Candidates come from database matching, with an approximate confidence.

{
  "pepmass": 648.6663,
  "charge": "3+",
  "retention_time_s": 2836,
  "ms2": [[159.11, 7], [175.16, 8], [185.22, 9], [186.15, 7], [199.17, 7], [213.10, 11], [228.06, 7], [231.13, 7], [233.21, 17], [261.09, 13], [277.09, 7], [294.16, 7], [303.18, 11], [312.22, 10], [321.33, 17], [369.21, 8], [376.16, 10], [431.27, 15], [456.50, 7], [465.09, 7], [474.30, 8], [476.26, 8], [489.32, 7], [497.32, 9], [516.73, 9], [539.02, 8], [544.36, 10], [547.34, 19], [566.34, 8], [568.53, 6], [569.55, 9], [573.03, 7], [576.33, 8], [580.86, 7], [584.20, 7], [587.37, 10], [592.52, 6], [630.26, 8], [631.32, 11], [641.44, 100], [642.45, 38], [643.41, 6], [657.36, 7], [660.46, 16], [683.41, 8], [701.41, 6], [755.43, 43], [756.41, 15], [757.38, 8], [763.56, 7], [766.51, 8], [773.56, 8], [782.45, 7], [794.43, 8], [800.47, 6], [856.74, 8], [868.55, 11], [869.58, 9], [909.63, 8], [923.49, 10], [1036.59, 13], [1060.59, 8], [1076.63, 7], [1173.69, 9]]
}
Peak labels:
y1: 175.16
y2: 303.18
y3: 431.27
y4: 544.36
y5: 641.44
y5²⁺: 321.33
y6: 755.43
y7: 868.55
y9²⁺: 573.03
b2: 231.13
b7: 701.41
b8: 800.47
b10: 1076.63
b10²⁺: 539.02
b2-H2O: 213.10
b3-H2O: 312.22
b4-H2O: 369.21
b5-H2O: 497.32
b7-H2O: 683.41
b8-H2O: 782.45
y5+i: 642.45
y6+i: 756.41
Potential peptides: {"ETVGQSVVEM[Oxidation]LNPIQQR": "99%"}
Elemental formula: C81H138N24O29S
Explained intensity: 50%
Bond coverage: 10 of 16
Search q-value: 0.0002
Protein: Tryptophan--tRNA ligase (trpS, B8I1G7)
Protein's organism: Ruminiclostridium cellulolyticum
Measured neutral mass: 1942.977 Da

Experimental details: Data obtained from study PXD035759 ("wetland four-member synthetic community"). Conditions of this sample: organism: Ruminiclostridium cellulolyticum + Desulfovibrio vulgaris + Methanospirillum hungatei + Methanosaeta concilii; strain: H10 + Hildenborough + JF-1 + GP6; material: cells (quad-culture cell pellet); medium: modified VM medium with 10 g/L cellulose. Proteins were cut into peptides with trypsin. The measurements used LTQ Orbitrap Elite as the mass spectrometer and HCD for fragmentation. Fragment masses are of low resolution, good to about 0.5 m/z.